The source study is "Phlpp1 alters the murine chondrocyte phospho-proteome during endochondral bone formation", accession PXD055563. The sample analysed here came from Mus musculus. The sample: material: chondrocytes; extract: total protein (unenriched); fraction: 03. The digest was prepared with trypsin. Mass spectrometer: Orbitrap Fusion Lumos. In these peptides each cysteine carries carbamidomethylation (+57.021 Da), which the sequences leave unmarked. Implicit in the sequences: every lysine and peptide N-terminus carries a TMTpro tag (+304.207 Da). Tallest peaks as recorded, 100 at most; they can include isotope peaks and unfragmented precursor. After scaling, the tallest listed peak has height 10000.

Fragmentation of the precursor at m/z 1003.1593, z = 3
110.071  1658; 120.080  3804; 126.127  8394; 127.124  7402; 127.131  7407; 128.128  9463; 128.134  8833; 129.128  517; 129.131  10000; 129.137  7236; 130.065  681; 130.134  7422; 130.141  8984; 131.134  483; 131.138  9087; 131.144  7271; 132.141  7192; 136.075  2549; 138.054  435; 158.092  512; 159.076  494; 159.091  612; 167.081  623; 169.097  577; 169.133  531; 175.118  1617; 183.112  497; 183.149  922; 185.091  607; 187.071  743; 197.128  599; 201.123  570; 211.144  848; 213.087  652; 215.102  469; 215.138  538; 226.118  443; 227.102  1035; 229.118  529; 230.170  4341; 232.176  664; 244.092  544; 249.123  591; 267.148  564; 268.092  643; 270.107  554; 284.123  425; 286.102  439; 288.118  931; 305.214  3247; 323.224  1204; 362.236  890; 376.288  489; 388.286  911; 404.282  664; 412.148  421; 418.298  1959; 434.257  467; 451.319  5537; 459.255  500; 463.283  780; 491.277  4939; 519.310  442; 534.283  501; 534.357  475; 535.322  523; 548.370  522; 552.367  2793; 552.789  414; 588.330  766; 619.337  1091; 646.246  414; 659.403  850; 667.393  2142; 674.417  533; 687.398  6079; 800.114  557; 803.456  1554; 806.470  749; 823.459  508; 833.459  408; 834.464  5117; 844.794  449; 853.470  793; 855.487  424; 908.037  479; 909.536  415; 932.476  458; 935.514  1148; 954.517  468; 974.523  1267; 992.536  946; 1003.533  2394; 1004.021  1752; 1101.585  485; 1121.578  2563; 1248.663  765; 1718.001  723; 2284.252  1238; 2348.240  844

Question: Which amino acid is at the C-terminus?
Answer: Lysine, symbol K.

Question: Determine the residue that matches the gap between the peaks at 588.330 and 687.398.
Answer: The difference is 99.068, which corresponds to valine (V), residue mass 99.068.

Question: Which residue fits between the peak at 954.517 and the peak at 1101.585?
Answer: The observed gap, 147.068, agrees with the residue mass of phenylalanine (F), 147.068.

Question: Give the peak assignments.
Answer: 120.080 immonium F | 126.127 tag reporter | 127.124 tag reporter | 127.131 tag reporter | 128.128 tag reporter | 128.134 tag reporter | 129.128 tag reporter | 129.131 tag reporter | 129.137 tag reporter | 130.134 tag reporter | 130.141 tag reporter | 131.134 tag reporter | 131.138 tag reporter | 131.144 tag reporter | 132.141 tag reporter | 136.075 immonium Y | 159.076 TG internal | 159.091 immonium W | 169.133 PV-CO internal | 187.071 GE internal | 197.128 PV internal | 201.123 EV-CO internal | 215.102 VD internal | 227.102 EP internal | 229.118 EV internal | 249.123 FT internal | 270.107 TGE-H2O internal | 288.118 TGE internal | 305.214 cleaved tag | 362.236 b1 | 451.319 y1 | 463.283 a2 | 491.277 b2 | 534.357 y2-H2O | 552.367 y2 | 588.330 b3 | 659.403 a4 | 667.393 y3 | 687.398 b4 | 806.470 a5 | 834.464 b5 | 853.470 y4 | 935.514 b6 | 954.517 y5 | 974.523 b7-H2O | 992.536 b7 | 1101.585 y6 | 1121.578 b8 | 1248.663 y7

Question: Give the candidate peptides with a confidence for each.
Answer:
- GEPVFTGEVDCTYFFTWDTK - 99%